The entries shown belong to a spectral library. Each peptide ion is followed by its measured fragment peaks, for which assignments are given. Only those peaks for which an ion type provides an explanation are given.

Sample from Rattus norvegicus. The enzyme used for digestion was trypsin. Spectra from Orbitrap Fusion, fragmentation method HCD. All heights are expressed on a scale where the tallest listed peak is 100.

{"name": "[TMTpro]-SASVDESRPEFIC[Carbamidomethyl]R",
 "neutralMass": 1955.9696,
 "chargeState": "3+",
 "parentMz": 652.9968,
 "peaks": [[532.769, 100, "y8^2+"], [821.397, 95, "y6"], [597.290, 72, "y9^2+"], [175.119, 71, "y1"], [392.246, 48, "b1"], [305.214, 43, "cleaved tag"], [764.411, 39, "b5"], [595.302, 32, "y4"], [318.123, 30, "y2-17"], [550.315, 24, "b3"], [755.379, 21, "b11^2+"], [681.845, 19, "b10^2+"], [1291.572, 14, "y10-17"], [158.092, 14, "y1-17"], [568.797, 14, "b8^2+"], [654.804, 14, "y10^2+"], [411.202, 14, "y6^2+"], [463.283, 12, "b2"], [335.149, 11, "y2"], [374.171, 11, "internal PEF"]]}
Posterior probability: 99%

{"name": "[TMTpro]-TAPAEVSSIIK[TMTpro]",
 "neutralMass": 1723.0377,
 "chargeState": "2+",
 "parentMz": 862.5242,
 "peaks": [[451.320, 100, "y1"], [477.299, 87, "b2"], [406.262, 74, "b1"], [564.404, 63, "y2"], [774.431, 51, "b5"], [305.214, 39, "cleaved tag"], [851.551, 37, "y5"], [1247.751, 34, "y9"], [873.499, 23, "b6"], [459.288, 18, "b2-18"], [298.140, 17, "internal PAE"], [1047.563, 17, "b8"], [1142.635, 16, "b9-18"], [960.531, 16, "b7"], [645.389, 16, "b4"], [764.519, 16, "y4"], [677.488, 16, "y3"], [1029.552, 16, "b8-18"], [449.304, 16, "a2"], [1160.648, 14, "b9"], [950.620, 14, "y6"], [1273.730, 13, "b10"], [397.208, 13, "internal PAEV"], [1318.789, 12, "y10"], [746.437, 11, "a5"], [378.267, 9, "a1"], [484.240, 8, "internal PAEVS"], [617.394, 7, "a4"], [1079.662, 6, "y7"], [853.519, 6, "precursor-18^2+"], [571.272, 5, "internal PAEVSS"], [169.097, 5, "internal AP"]]}
Posterior probability: 99%